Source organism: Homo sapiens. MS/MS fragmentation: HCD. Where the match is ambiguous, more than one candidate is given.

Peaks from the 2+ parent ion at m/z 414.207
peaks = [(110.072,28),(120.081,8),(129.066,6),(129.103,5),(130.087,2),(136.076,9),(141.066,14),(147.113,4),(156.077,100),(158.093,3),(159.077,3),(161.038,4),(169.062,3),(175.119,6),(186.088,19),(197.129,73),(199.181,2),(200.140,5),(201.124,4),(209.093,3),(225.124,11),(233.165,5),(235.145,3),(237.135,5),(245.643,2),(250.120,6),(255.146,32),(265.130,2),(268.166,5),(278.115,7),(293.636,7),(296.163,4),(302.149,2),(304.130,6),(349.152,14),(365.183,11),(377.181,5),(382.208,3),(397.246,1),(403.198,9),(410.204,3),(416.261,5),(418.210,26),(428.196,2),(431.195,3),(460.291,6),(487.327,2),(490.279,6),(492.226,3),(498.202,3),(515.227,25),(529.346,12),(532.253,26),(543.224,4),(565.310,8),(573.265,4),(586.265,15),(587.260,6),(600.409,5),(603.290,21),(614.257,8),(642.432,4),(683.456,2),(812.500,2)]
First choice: [Gln->pyro-Glu]-QLANYVH
Conf.: firm, 98%
Molecular formula: C38H54N10O11; Bond coverage: 5 of 6; Source protein: Alpha-galactosidase A (GLA, P06280); Location: 119-125; Stretches of unproven order: Q1-L2
Peak identities:
H immonium: 110.072
Y immonium: 136.076
y1: 156.077
int(AN-CO): 158.093
int(AN): 186.088
a2: 197.129
b2: 225.124
y2-H2O: 237.135
int(NY-CO): 250.120
y2: 255.146
a3: 268.166
int(NY): 278.115
y5-NH3 2+: 293.636
b3: 296.163
y5 2+: 302.149
int(ANY): 349.152
int(NYV): 377.181
a4: 382.208
b4: 410.204
y3: 418.210
y4-NH3: 515.227
y4: 532.253
b5: 573.265
y5-NH3: 586.265
y5: 603.290